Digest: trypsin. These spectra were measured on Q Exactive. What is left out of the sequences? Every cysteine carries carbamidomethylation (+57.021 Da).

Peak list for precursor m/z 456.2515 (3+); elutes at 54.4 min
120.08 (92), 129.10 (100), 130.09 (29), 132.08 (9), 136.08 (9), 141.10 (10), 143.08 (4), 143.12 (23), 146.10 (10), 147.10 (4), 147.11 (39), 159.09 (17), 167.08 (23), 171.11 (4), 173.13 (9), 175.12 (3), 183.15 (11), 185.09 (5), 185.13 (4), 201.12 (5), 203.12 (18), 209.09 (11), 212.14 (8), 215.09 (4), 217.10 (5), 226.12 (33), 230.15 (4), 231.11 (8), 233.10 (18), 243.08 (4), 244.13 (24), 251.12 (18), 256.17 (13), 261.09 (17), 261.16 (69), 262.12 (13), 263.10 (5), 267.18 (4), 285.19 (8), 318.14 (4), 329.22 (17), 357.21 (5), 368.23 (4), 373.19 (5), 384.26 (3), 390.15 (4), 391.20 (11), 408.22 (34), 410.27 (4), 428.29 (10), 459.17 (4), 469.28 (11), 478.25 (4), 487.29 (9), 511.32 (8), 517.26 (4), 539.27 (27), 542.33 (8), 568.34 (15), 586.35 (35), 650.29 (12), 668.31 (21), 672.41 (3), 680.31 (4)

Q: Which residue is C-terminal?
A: K (lysine).

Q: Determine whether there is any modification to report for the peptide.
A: No, nothing to report.

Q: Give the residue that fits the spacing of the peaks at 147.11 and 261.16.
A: Peak-to-peak difference 114.05; matches asparagine (N), residue mass 114.04.

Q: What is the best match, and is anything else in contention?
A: KTVVTGIEMFNK
Probability correct: 99%

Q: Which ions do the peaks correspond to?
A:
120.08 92 imm. F
129.10 100 y1-H2O
130.09 29 y1-NH3
132.08 9 unknown
136.08 9 unknown
141.10 10 unknown
143.08 4 unknown
143.12 23 internal GI-CO
146.10 10 unknown
147.10 4 unknown
147.11 39 y1
159.09 17 unknown
167.08 23 unknown
171.11 4 internal GI
173.13 9 internal TV-CO
175.12 3 unknown
183.15 11 unknown
185.09 5 unknown
185.13 4 unknown
201.12 5 internal TV
203.12 18 unknown
209.09 11 unknown
212.14 8 b2-H2O
215.09 4 unknown
217.10 5 unknown
226.12 33 unknown
230.15 4 b2
231.11 8 unknown
233.10 18 internal EM-CO
243.08 4 internal EM-H2O
244.13 24 y2-NH3
251.12 18 unknown
256.17 13 b5-H2O^2
261.09 17 internal EM
261.16 69 y2
262.12 13 internal FN
263.10 5 unknown
267.18 4 unknown
285.19 8 unknown
318.14 4 unknown
329.22 17 b3
357.21 5 internal VVTG
368.23 4 unknown
373.19 5 unknown
384.26 3 unknown
390.15 4 unknown
391.20 11 y6^2
408.22 34 y3
410.27 4 b4-H2O
428.29 10 b4
459.17 4 unknown
469.28 11 unknown
478.25 4 unknown
487.29 9 unknown
511.32 8 b5-H2O
517.26 4 unknown
539.27 27 y4
542.33 8 unknown
568.34 15 b6-H2O
586.35 35 b6
650.29 12 y5-H2O
668.31 21 y5
672.41 3 unknown
680.31 4 unknown

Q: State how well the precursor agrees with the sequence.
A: Calculated m/z 456.2515 implies an error of 0.0 ppm.

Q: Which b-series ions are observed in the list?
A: b2, b3, b4 and b6.

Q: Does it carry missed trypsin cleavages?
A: Cleavage was missed after K1, for a total of 1.

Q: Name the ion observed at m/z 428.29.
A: The peak at m/z 428.29 is the ion b4, which here means the first 4 residues (KTVV), charge 1+.